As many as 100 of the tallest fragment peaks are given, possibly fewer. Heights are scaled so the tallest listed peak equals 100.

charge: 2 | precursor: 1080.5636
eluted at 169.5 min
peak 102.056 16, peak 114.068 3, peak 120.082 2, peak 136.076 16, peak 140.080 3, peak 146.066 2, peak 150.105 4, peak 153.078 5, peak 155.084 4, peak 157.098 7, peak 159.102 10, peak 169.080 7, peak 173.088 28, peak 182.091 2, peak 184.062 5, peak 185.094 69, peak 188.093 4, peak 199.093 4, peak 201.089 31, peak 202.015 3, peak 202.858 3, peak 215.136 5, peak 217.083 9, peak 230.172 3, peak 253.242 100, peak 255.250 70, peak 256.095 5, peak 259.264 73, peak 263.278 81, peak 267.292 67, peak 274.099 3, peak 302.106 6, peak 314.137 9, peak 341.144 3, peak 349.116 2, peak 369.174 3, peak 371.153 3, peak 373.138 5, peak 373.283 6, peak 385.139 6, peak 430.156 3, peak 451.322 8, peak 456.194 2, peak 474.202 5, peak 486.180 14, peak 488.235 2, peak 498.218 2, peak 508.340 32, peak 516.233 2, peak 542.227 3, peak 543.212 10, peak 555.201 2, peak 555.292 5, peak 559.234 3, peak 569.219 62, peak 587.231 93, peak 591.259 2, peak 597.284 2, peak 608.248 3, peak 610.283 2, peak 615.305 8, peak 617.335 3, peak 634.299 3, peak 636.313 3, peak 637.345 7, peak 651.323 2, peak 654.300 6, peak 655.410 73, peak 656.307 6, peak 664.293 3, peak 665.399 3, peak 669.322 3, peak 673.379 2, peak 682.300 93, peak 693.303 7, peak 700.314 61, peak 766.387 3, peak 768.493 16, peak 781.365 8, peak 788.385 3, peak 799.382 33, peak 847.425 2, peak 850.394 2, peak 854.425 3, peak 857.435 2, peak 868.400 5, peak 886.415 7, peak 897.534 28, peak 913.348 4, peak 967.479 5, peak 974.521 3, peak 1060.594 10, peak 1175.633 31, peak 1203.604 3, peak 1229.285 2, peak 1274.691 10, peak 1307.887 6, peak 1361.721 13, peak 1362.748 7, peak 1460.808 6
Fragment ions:
y1	451.322
y2	508.340
y3	655.410
y4	768.493
y5	897.534
y6	1060.594
y7	1175.633
y8	1274.691
y9	1361.721
y10	1460.808
b2	185.094
b3	314.137
b4	371.153
b5	486.180
b6	587.231
b7	700.314
b8	799.382
b9	886.415
b6-18	569.219
b7-18	682.300
b8-18	781.365
b9-18	868.400
b10-18	967.479
a2	157.098
a6	559.234
int. DT	217.083
int. AEGD	373.138
immonium E	102.056
immonium F	120.082
immonium Y	136.076
What it could be:
  [Acetyl]-AAEGDTLVSVDYEIFGK[TMTpro] (0.90)
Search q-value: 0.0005

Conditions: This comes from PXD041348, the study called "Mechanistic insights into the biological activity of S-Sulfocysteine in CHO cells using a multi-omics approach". Sample source (organism): Cricetulus griseus. Conditions of this sample: run type: fraction series; strain: CHO-K1 GS; material: cells; extract: tryptic peptides, high pH reversed-phase fraction; fraction: fraction 2. Digestion was done with trypsin. The spectra were recorded on timsTOF Pro.